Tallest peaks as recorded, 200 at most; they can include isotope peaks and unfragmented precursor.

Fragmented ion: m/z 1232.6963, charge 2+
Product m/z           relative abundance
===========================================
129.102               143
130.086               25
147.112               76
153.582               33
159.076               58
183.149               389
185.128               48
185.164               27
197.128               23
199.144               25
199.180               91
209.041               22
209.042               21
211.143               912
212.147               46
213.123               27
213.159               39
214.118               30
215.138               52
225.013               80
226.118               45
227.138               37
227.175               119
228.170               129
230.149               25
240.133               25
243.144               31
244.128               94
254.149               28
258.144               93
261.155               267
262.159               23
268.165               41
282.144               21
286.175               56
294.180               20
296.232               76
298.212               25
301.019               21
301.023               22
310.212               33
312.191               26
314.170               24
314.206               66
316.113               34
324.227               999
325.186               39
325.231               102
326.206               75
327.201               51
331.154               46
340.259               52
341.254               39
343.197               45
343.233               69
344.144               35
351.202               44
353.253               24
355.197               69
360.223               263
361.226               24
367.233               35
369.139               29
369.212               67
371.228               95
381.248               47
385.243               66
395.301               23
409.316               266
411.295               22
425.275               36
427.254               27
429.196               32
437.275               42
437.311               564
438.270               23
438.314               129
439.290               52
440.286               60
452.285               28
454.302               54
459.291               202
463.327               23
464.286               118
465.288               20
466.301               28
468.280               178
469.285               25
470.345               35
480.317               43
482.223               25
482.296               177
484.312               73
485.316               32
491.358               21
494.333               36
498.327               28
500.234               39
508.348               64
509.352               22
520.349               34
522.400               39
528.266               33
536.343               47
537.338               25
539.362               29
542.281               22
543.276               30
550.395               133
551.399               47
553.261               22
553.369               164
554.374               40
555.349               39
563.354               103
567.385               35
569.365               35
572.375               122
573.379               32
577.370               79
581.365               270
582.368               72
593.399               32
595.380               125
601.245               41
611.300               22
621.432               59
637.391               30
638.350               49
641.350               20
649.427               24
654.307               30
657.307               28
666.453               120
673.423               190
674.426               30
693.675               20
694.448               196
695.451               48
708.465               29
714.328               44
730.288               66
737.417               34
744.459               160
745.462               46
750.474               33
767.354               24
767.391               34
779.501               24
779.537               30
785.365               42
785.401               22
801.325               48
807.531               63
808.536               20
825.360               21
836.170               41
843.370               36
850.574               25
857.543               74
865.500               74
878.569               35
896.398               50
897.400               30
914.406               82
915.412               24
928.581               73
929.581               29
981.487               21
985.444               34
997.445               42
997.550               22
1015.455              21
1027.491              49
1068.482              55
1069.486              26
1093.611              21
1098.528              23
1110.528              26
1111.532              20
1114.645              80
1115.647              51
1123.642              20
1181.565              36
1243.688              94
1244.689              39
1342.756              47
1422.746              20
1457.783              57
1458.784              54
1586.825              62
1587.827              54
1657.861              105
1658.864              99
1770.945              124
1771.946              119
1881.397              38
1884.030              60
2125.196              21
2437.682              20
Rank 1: TGVPLLIIAEDVEGEALATLVVNK (0.99)
PTMs: none; Mass error: -2.3 ppm; Intensity explained: 54%; Cleavages seen: 21 of 23; Order taken from the database: T1-G2, G14-E15
Peaks accounted for:
mz,ion
129.102,y1-H2O+
130.086,y1-NH3+
147.112,y1+
159.076,b2+
230.149,a3+
240.133,b3-H2O+
243.144,y2-H2O+
244.128,y2-NH3+
254.149,int. GVP
258.144,b3+
261.155,y2+
262.159,y2+ isotope
268.165,int. LAT-H2O
286.175,int. LAT
298.212,int. IIA
310.212,int. VPL
314.170,int. IAE
314.206,int. TLV
316.113,int. AED
324.227,int. PLL
325.231,int. PLL isotope
327.201,a4+
340.259,int. LLI
343.197,y3-NH3+
344.144,int. EDV
355.197,b4+
360.223,y3+
361.226,y3+ isotope
367.233,int. GVPL
385.243,int. ATLV
411.295,int. LIIA
427.254,int. IIAE
429.196,int. IAED
437.311,int. PLLI
438.314,int. PLLI isotope
440.286,a5+
459.291,y4+
468.280,b5+
469.285,b5+ isotope
550.395,int. PLLII
551.399,int. PLLII isotope
553.369,a6+
554.374,a6+ isotope
555.349,y5-NH3+
563.354,b6-H2O+
572.375,y5+
573.379,y5+ isotope
581.365,b6+
582.368,b6+ isotope
621.432,int. PLLIIA
666.453,a7+
673.423,y6+
674.426,y6+ isotope
694.448,b7+
695.451,b7+ isotope
744.459,y7+
745.462,y7+ isotope
779.537,a8+
785.401,y15-NH3++
807.531,b8+
808.536,b8+ isotope
850.574,a9+
857.543,y8+
878.569,b9+
928.581,y9+
929.581,y9+ isotope
1114.645,y11+
1115.647,y11+ isotope
1243.688,y12+
1244.689,y12+ isotope
1342.756,y13+
1457.783,y14+
1458.784,y14+ isotope
1586.825,y15+
1587.827,y15+ isotope
1657.861,y16+
1658.864,y16+ isotope
1770.945,y17+
1771.946,y17+ isotope
1884.030,y18+

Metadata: Species in the dataset: Candidatus Kuenenia stuttgartensis and Candidatus Brocadia sapporoensis. Experimental condition: material: enrichment culture biomass. Peptides were produced with trypsin as the protease. Instrument: Q Exactive, HCD.